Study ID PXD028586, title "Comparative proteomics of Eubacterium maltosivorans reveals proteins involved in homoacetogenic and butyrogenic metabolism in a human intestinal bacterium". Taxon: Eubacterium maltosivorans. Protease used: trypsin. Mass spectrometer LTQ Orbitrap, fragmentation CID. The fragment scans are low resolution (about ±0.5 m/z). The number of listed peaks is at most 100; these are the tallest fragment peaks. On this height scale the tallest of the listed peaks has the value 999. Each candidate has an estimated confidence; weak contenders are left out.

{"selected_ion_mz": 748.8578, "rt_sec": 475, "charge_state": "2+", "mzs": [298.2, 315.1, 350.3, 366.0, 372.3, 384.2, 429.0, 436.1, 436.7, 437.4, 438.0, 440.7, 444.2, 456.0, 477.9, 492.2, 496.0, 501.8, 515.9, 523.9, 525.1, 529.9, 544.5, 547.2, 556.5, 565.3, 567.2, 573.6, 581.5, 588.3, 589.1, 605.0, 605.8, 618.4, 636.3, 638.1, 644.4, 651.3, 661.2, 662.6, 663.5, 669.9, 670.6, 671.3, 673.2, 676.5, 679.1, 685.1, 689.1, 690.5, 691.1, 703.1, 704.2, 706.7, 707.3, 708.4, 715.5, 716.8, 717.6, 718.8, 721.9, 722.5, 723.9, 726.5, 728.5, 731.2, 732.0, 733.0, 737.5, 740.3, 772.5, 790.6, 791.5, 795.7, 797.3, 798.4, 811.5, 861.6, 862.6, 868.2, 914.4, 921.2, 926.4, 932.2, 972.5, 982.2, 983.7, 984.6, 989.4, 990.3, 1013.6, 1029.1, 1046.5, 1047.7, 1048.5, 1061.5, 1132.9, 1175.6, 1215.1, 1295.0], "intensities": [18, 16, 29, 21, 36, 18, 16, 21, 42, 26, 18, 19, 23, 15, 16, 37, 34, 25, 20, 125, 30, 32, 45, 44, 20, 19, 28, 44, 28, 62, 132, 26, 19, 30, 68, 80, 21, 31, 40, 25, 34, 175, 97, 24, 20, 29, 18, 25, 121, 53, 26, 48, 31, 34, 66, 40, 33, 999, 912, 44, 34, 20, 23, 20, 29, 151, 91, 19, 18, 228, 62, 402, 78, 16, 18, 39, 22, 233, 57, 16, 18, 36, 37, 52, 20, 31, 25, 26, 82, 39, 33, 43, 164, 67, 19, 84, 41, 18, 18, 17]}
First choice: SAYEGGAAPKEAM(+15.99)AK (high, 99%)
Precursor error: +2.2 ppm | Matched intensity: 28% | Bonds covered: 6 of 14 | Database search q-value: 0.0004 | Source protein: phosphoenolpyruvate--glycerone phosphotransferase (dhaL, A0A4V1GM94) | Measured neutral mass: 1495.701 Da | Residues whose order the peaks leave open: S1-A2, Y3-E4, G6-A7, P9-E11, A12-K15
Fragment annotation:
y4+: 436.1
y7+: 790.6
y8+: 861.6
y10+: 989.4
y11+: 1046.5
y11++: 523.9
y13++: 669.9
b7+: 636.3
b8+: 707.3
b11+: 1061.5
y10-NH3+: 972.5
b8-H2O+: 689.1
b8+ M+1: 708.4
y7+ M+1: 791.5
y8+ M+1: 862.6
y10+ M+1: 990.3
y11+ M+1: 1047.7